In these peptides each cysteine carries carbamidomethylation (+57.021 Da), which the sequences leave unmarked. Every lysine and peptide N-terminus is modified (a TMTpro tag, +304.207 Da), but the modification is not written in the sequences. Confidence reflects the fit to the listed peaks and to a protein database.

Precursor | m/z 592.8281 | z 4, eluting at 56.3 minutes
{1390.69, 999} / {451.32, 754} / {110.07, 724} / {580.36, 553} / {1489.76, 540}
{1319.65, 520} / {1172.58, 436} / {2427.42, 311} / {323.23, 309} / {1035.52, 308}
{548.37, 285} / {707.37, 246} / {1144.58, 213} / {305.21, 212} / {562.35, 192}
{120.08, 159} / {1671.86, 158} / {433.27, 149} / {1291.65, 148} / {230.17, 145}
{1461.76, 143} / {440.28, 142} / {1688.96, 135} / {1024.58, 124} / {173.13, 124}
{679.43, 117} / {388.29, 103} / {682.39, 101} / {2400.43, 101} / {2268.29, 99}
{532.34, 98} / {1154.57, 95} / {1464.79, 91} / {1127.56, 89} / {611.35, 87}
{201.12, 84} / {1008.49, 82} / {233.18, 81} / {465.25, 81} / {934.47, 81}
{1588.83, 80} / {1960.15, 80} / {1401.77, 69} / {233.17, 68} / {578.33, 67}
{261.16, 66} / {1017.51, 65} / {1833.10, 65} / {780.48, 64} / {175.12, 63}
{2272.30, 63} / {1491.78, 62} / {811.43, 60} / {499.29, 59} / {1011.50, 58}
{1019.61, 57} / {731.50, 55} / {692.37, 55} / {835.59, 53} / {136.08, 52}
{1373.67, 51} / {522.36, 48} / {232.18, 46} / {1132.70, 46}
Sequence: QVCAGNTHFAVVTVEK
Assignment confidence: 0.99
Modified residues: only the fixed ones
Monoisotopic mass: 2367.2866 Da
Error: -1.4 ppm
Cleavages seen: 13 of 15
Protein match: Serine/threonine-protein kinase Nek9 (Nek9, A0A8I6AQL7)
Order taken from the database: A4-N6
Explained peaks: 110.07 is Imm-H, 120.08 is Imm-F, 173.13 is internal-VT-28, 201.12 is internal-VT, 305.21 is intact tag, 433.27 is b1, 451.32 is y1, 532.34 is b2, 562.35 is y2-18, 580.36 is y2, 679.43 is y3, 692.37 is b3, 780.48 is y4, 934.47 is b6, 1017.51 is b7-18, 1035.52 is b7, 1144.58 is a8, 1154.57 is b8-18, 1172.58 is b8, 1291.65 is a9, 1319.65 is b9, 1373.67 is b10-17, 1390.69 is b10, 1461.76 is a11, 1489.76 is b11, 1588.83 is b12, 1671.86 is b13-18

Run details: Sample: Rattus norvegicus. Conditions of this sample: material: hippocampus; time: aged (70 weeks old at start); tmt mix: ethanol gavage and water gavage rats; fraction: 6. enzyme=trypsin. The data come from Q Exactive HF.